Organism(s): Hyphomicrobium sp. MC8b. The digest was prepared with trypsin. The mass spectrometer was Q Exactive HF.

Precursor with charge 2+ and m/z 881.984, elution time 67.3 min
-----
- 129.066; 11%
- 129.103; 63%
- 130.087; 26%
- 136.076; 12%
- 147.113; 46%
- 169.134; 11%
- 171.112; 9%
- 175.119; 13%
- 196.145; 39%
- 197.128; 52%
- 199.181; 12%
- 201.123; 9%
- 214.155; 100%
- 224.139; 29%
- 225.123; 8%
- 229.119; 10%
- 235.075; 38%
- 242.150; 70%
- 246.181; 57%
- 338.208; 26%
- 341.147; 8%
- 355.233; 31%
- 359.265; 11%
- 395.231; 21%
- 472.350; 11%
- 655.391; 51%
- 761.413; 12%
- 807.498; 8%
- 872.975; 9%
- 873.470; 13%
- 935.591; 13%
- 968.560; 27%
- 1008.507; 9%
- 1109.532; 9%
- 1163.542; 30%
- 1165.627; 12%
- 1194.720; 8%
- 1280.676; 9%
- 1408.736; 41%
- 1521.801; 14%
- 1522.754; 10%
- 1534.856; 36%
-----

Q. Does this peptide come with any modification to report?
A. No, none.

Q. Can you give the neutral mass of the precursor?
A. 1761.953 Da, from (m/z − 1.00728) × 2.

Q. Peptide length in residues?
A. It has 16 residues.

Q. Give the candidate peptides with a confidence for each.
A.
1) QLLGADDDKSTFLLVK [almost certain, 99%]

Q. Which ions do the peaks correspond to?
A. {"y1+": 147.113, "y2+": 246.181, "y3+": 359.265, "y4+": 472.350, "y7+": 807.498, "y8+": 935.591, "y11+": 1280.676, "y13+": 1408.736, "y14++": 761.413, "b2+": 242.150, "b3+": 355.233, "y1-H2O+": 129.103, "y1-NH3+": 130.087, "b2-H2O+": 224.139, "b2-NH3+": 225.123, "b3-NH3+": 338.208, "b4-NH3+": 395.231, "a2+": 214.155, "parent-H2O++": 872.975, "parent-NH3++": 873.470, "int(GA)": 129.066, "int(LG)": 171.112}

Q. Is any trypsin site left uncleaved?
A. Cleavage was missed after K9, for a total of 1.

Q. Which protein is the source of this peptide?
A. Putative ABC transport system permease protein (SAMN04488557_2896, A0A1I7NQE3, Hyphomicrobium facile), residues 194 to 209.

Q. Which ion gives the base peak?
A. m/z 214.155 corresponds to a2+, i.e. the first 2 residues (QL), charge 1+, minus CO.

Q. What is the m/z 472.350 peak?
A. The m/z 472.350 peak is y4+, meaning the last 4 residues (LLVK), charge 1+.